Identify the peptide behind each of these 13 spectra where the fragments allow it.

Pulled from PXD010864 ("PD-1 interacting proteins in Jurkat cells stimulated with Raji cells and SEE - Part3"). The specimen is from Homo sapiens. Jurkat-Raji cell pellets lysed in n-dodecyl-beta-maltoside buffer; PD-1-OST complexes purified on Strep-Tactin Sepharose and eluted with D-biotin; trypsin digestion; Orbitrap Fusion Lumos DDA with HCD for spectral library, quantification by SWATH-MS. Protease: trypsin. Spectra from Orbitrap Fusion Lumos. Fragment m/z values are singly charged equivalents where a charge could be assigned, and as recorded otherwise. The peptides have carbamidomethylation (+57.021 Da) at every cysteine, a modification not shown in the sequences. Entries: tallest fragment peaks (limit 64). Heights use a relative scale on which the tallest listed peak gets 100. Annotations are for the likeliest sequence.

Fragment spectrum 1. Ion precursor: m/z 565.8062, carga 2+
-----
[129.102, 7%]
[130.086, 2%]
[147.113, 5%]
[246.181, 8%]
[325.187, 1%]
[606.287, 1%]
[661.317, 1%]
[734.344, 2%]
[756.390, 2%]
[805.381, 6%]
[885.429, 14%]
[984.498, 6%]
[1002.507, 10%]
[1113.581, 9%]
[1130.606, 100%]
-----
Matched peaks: 129.102 y(1)-H2O, 130.086 y(1)-NH3, 147.113 y(1), 246.181 y(2), 756.390 b(7), 885.429 b(8), 984.498 b(9), 1002.507 y(9), 1130.606 prec
Candidate: KGEQELAEVK, probability 60%; or KDQEALEAVK, probability 25%

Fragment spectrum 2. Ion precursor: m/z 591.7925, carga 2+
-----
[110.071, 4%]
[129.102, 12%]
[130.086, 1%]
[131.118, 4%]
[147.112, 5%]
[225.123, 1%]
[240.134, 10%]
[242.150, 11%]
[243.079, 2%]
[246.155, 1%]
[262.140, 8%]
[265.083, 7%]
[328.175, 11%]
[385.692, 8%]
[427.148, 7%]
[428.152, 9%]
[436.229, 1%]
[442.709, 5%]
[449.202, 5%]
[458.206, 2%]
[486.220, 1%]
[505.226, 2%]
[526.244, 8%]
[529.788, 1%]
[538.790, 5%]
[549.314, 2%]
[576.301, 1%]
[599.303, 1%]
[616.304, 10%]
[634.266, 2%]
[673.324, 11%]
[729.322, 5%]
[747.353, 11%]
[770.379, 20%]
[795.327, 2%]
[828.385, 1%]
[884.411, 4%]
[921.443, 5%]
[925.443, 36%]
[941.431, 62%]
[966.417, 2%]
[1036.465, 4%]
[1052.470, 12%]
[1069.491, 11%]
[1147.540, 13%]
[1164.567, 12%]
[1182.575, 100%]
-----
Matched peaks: 110.071 Imm-H, 129.102 y(1)-H2O, 130.086 y(1)-NH3, 147.112 y(1), 225.123 b(2)-NH3, 242.150 b(2), 262.140 y(2), 436.229 b(4), 442.709 y(7)²⁺, 486.220 int LENE, 505.226 y(4), 526.244 y(9)-H2O²⁺, 549.314 b(5), 634.266 y(5), 747.353 y(6), 884.411 y(7), 921.443 b(8), 941.431 y(8), 1036.465 b(9), 1052.470 y(9)-NH3, 1069.491 y(9), 1182.575 prec
Candidate: LQGHLENEDK, probability 99%

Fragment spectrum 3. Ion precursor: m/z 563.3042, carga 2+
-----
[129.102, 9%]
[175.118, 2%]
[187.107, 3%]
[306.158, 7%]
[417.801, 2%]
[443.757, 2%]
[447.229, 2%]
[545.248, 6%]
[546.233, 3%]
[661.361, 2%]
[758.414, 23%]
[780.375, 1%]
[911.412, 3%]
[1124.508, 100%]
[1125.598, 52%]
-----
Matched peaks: 175.118 y(1), 443.757 y(8)²⁺, 447.229 y(4), 661.361 y(6), 758.414 y(7), 1125.598 prec
Candidate: [Gln->pyro-Glu]-QQKPTLSGQR, probability 90%

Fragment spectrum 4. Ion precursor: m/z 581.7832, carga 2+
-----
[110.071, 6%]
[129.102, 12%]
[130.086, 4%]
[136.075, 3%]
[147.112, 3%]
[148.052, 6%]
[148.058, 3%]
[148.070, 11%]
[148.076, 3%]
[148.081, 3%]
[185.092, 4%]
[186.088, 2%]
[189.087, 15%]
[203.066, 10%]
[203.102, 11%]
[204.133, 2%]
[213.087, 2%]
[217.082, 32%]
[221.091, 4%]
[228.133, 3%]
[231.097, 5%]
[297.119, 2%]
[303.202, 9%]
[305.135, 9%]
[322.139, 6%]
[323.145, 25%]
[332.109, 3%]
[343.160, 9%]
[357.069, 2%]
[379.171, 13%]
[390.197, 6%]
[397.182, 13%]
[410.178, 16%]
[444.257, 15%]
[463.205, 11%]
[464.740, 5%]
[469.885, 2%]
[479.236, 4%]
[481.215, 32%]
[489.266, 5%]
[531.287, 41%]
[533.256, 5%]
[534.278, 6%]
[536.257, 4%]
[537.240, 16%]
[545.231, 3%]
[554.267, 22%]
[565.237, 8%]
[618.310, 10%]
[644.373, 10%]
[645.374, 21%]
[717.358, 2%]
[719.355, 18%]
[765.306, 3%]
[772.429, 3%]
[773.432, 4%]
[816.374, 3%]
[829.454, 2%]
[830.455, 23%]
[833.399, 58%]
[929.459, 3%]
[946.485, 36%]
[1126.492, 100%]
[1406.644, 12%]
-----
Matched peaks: 129.102 y(1)-H2O, 130.086 y(1)-NH3, 147.112 y(1), 189.087 a(2), 217.082 b(2), 343.160 int EVN, 390.197 y(3), 464.740 y(8)-H2O²⁺, 489.266 y(4), 618.310 y(5), 719.355 y(6), 816.374 y(7)-NH3, 833.399 y(7), 929.459 y(8)-NH3, 946.485 y(8)
Candidate: SEINTEVNEK, probability 99%

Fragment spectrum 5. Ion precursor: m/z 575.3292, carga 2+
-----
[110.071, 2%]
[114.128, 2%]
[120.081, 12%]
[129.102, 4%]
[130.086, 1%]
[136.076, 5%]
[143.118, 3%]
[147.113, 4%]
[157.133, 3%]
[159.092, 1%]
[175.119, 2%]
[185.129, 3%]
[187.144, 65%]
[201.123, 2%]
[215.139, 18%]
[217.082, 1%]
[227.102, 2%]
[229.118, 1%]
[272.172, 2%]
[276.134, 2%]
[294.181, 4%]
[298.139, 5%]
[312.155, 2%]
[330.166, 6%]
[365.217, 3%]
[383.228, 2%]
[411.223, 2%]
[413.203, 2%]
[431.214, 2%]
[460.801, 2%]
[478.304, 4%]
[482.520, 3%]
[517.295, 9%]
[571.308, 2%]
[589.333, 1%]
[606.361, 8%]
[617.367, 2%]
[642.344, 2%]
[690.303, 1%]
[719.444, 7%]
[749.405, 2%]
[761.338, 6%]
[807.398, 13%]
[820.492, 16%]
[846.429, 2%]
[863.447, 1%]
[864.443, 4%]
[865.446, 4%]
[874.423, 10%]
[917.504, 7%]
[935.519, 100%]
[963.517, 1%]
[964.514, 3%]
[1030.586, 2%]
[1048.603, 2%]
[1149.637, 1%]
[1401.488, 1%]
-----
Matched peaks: 120.081 Imm-F, 129.102 y(1)-H2O, 130.086 y(1)-NH3, 147.113 y(1), 157.133 int LA-CO, 185.129 int LA, 187.144 a(2), 201.123 int LD-CO, 215.139 b(2), 217.082 int DT, 229.118 int LD, 294.181 y(2), 312.155 b(3)-H2O, 330.166 b(3), 365.217 y(3), 413.203 b(4)-H2O, 431.214 b(4), 478.304 y(4), 589.333 y(5)-NH3, 606.361 y(5), 719.444 y(6), 820.492 y(7), 917.504 y(8)-H2O, 935.519 y(8), 1030.586 y(9)-H2O, 1048.603 y(9)
Candidate: TLDTIQLAFK, probability 99%

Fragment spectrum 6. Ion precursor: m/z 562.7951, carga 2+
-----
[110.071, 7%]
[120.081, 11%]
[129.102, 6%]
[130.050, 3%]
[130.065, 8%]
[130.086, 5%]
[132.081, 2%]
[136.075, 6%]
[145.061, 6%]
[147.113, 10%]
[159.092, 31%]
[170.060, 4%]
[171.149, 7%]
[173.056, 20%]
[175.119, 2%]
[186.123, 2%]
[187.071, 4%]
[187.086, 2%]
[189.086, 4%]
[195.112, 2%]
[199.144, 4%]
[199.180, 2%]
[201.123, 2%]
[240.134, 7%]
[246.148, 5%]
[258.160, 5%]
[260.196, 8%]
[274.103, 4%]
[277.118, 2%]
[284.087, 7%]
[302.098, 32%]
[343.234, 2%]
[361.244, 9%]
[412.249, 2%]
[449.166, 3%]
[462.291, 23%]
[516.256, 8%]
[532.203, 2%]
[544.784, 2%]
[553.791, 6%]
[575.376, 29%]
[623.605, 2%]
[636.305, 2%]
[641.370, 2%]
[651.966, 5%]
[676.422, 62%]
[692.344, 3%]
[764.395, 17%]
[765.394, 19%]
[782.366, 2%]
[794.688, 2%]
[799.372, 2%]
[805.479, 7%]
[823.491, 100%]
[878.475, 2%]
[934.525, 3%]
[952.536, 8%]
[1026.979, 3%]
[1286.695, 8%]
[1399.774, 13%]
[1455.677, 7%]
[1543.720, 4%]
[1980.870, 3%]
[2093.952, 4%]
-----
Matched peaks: 120.081 Imm-F, 129.102 y(1)-H2O, 130.086 y(1)-NH3, 145.061 a(2), 147.113 y(1), 173.056 b(2), 187.071 int GE, 260.196 y(2), 274.103 a(3), 277.118 int EF, 284.087 b(3)-H2O, 302.098 b(3), 343.234 y(3)-H2O, 361.244 y(3), 412.249 y(7)²⁺, 449.166 b(4), 462.291 y(4), 532.203 b(5)-H2O, 553.791 prec-H2O²⁺, 575.376 y(5), 676.422 y(6), 805.479 y(7)-H2O, 823.491 y(7), 934.525 y(8)-H2O, 952.536 y(8)
Candidate: DGEFTLTTLK, probability 99%

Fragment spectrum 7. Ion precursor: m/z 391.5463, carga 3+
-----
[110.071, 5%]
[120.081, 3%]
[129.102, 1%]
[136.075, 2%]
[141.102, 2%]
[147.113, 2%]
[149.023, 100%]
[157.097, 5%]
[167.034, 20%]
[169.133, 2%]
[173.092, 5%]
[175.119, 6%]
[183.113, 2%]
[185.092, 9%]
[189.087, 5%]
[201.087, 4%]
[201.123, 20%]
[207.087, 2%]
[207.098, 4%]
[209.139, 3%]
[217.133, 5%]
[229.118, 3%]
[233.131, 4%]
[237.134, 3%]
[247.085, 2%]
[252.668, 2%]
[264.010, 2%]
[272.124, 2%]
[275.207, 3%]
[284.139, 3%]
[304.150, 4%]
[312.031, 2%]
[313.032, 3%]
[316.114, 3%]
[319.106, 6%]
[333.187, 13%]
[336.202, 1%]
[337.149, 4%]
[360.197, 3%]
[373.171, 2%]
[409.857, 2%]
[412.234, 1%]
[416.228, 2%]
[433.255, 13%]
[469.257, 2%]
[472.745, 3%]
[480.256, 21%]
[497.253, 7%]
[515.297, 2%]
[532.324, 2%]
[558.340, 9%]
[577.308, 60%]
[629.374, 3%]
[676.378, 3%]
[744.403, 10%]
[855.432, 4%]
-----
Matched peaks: 110.071 Imm-H, 120.081 Imm-F, 175.119 y(1), 233.131 a(2), 333.187 y(3), 336.202 int VHV, 360.197 b(3), 433.255 b(4)-CH4SO, 469.257 a(4), 480.256 y(4), 497.253 b(4), 532.324 b(5)-CH4SO, 577.308 y(5), 629.374 b(6)-CH4SO, 676.378 y(6)
Candidate: M[Oxidation]IVHVPFGTR, probability 98%

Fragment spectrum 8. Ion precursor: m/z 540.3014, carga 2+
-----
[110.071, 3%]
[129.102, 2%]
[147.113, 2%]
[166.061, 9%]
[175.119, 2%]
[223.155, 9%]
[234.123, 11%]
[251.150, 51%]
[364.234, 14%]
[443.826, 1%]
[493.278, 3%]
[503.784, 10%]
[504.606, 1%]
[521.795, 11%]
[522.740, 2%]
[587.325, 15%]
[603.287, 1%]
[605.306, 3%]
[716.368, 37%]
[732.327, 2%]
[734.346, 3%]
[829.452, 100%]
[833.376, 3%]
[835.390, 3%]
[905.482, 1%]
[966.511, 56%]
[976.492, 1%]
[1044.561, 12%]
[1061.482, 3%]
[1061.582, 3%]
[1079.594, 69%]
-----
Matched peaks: 110.071 Imm-H, 175.119 y(1), 223.155 a(2), 251.150 b(2), 364.234 b(3), 493.278 b(4), 587.325 y(5), 716.368 y(6), 829.452 y(7), 905.482 b(8), 966.511 y(8), 1079.594 prec
Candidate: LHLEGQQVR, probability 99%

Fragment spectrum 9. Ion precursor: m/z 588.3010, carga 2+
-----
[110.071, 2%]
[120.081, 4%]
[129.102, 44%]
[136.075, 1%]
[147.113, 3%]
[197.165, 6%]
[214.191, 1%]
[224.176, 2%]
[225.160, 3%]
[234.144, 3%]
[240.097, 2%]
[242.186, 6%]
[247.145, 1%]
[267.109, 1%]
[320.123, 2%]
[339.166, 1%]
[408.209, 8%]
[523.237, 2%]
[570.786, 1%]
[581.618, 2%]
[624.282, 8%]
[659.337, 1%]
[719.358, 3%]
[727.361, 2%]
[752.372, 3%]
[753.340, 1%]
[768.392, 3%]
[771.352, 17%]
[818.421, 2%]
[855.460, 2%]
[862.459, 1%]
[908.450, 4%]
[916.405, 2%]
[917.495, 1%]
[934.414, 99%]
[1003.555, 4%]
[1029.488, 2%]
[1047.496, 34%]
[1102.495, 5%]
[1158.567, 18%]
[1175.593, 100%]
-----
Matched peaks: 120.081 Imm-F, 129.102 y(1)-H2O, 136.075 Imm-Y, 147.113 y(1), 214.191 a(2), 224.176 b(2)-H2O, 225.160 b(2)-NH3, 234.144 y(2), 242.186 b(2), 408.209 y(4), 523.237 y(5), 624.282 y(6), 753.340 y(7)-H2O, 768.392 b(6), 771.352 y(7), 916.405 y(8)-H2O, 934.414 y(8), 1029.488 b(9), 1047.496 y(9), 1175.593 prec
Candidate: KIYFTDSSSK, probability 99%

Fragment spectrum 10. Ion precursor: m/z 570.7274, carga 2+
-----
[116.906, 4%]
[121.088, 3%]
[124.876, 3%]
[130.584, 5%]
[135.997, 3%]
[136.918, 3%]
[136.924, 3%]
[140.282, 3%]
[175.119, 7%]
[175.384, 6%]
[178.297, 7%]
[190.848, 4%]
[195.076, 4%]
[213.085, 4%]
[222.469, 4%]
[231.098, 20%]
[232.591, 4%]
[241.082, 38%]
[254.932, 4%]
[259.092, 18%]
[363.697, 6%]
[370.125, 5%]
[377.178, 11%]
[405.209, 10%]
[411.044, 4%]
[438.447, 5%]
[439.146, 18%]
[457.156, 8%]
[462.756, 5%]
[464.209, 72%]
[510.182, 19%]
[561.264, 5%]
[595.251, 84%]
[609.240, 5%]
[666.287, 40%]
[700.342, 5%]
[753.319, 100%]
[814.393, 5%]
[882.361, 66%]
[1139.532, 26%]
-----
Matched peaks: 175.119 y(1), 231.098 a(2), 241.082 b(2)-H2O, 259.092 b(2), 370.125 b(3)-H2O, 377.178 y(3), 457.156 b(4)-H2O, 464.209 y(4), 595.251 y(5), 666.287 y(6), 753.319 y(7), 882.361 y(8)
Candidate: EEESAMSSDR, probability 99%

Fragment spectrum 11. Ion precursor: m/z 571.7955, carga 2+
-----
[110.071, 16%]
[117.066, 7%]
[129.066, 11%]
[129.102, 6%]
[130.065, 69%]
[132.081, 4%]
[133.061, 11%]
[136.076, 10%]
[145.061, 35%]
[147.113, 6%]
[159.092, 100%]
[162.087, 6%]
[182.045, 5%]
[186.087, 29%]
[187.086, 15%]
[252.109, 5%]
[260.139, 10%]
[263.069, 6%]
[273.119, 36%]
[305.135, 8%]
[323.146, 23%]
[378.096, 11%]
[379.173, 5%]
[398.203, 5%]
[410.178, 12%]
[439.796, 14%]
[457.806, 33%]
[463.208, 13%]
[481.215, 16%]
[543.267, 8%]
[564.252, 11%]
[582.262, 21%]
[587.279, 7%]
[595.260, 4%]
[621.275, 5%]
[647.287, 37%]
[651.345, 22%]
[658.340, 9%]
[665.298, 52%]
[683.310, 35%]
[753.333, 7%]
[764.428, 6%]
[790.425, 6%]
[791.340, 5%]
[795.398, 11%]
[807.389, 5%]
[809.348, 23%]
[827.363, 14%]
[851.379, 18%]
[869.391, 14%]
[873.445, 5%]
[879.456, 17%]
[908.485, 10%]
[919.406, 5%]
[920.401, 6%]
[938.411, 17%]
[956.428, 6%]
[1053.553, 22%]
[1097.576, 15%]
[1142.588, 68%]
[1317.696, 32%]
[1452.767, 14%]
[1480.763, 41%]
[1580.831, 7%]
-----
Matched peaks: 110.071 Imm-H, 129.102 y(1)-H2O, 147.113 y(1), 398.203 y(7)²⁺, 658.340 y(6), 795.398 y(7), 908.485 y(8), 1142.588 prec
Candidate: SFLHGPELDK, probability 90%

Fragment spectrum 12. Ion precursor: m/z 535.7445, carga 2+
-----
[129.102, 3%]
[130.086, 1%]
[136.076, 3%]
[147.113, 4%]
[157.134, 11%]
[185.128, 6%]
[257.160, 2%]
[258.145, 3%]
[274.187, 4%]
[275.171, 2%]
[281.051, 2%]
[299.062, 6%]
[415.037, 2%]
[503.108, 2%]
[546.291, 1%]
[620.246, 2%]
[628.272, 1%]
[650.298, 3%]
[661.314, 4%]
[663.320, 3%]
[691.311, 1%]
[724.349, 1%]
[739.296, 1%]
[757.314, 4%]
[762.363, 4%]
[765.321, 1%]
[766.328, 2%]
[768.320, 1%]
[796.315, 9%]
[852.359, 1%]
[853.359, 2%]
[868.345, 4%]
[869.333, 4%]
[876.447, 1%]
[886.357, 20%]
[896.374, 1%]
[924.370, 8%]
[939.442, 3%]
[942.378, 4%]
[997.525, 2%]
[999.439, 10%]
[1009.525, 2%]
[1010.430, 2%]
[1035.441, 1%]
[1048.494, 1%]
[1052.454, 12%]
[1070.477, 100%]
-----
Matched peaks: 129.102 y(1)-H2O, 130.086 y(1)-NH3, 136.076 Imm-Y, 147.113 y(1), 257.160 y(2)-H2O, 258.145 y(2)-NH3, 275.171 y(2), 768.320 a(7), 796.315 b(7), 924.370 b(8), 939.442 y(8), 1070.477 prec
Candidate: MGYEEVSQK, probability 90%

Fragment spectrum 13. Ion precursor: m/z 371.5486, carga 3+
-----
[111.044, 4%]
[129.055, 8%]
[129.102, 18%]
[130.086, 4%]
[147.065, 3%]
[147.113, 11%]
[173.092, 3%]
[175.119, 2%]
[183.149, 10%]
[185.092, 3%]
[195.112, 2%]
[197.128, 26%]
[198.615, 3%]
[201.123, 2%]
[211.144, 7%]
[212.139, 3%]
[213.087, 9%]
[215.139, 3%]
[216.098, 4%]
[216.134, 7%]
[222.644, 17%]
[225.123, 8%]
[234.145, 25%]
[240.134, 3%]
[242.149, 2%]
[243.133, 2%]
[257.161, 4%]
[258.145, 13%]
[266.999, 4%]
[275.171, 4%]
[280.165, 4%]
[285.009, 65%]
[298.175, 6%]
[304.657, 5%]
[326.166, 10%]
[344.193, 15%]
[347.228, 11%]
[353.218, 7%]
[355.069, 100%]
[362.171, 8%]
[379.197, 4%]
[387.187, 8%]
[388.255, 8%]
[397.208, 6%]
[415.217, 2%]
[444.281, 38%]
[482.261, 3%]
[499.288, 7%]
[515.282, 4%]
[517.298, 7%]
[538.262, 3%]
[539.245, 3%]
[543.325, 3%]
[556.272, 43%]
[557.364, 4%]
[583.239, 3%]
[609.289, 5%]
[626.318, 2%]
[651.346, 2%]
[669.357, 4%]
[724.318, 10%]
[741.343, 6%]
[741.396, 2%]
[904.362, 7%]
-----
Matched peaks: 129.102 y(1)-H2O, 130.086 y(1)-NH3, 147.113 y(1), 216.134 b(2), 222.644 y(4)²⁺, 234.145 y(2), 280.165 int PIS-H2O, 298.175 int PIS, 344.193 b(3), 347.228 y(3), 444.281 y(4), 538.262 b(5)-H2O, 539.245 b(5)-NH3, 556.272 b(5), 557.364 y(5), 651.346 b(6)-H2O, 669.357 b(6)
Candidate: KSQPDLPISK, probability 99%